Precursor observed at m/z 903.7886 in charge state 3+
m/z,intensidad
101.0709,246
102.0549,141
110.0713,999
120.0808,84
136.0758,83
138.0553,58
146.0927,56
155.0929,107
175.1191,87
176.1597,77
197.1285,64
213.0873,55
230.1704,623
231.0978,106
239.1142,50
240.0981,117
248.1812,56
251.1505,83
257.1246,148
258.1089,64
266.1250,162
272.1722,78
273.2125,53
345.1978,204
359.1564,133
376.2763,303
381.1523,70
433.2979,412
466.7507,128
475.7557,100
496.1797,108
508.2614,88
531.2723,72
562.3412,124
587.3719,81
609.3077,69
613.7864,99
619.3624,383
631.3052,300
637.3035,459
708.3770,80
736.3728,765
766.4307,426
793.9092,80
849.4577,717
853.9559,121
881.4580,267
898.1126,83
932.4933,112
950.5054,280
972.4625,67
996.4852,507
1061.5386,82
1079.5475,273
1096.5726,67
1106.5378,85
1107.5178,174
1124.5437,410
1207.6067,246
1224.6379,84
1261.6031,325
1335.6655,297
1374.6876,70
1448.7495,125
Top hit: [TMT6plex]-DYEVITEQQIHQDDFGEGK[TMT6plex]
ID confidence: confident
Lower-ranked matches: none
PTMs: a TMT 6/10/11-plex tag on the N-terminus and a TMT 6/10/11-plex tag on K19
Precursor error: +3.8 ppm
Share of listed intensity explained: 88%
Bonds covered: 18 of 18
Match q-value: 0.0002
Source protein: Elongator complex protein 1 (Elp1, Q8VHU4)
Neutral mass: 2708.344 Da
What each peak is: 110.0713 = imm H, 736.3728 = b4, 849.4577 = b5, 230.1704 = tag ion, 996.4852 = y7, 637.3035 = b3, 766.4307 = y5, 433.2979 = y2, 1124.5437 = y8, 619.3624 = y4, 1261.6031 = y9, 376.2763 = y1, 631.3052 = y9++, 1335.6655 = b9, 950.5054 = b6, 1079.5475 = b7, 881.4580 = y6, 1207.6067 = b8, 101.0709 = imm Q, 345.1978 = b1, 1107.5178 = y8-NH3, 266.1250 = int. HQ, 257.1246 = int. QQ, 102.0549 = imm E, 359.1564 = int. TEQ, 1448.7495 = b10, 562.3412 = y3, 240.0981 = int. EQ-H2O, 932.4933 = b6-H2O, 496.1797 = int. HQDD, 231.0978 = int. TE, 508.2614 = b2, 1106.5378 = y8-H2O, 120.0808 = imm F, 898.1126 = precursor-NH3+++, 136.0758 = imm Y, 251.1505 = int. IH, 1061.5386 = b7-H2O, 708.3770 = a4, 381.1523 = int. HQD, 1374.6876 = y10, 609.3077 = a3, 972.4625 = b14++, 258.1089 = int. EQ, 213.0873 = int. TE-H2O

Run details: Sample from Rattus norvegicus. Experimental condition: strain: INS-1E; material: cell lysate; medium: Krebs-Ringer bicarbonate HEPES buffer; extract: TiO2 phosphopeptide-enriched; multiplexed conditions: high glucose 16.7 mM and low glucose 2.5 mM at 5, 30 and 60 min. The protein sample was treated with trypsin for digestion. Acquired on LTQ Orbitrap Elite.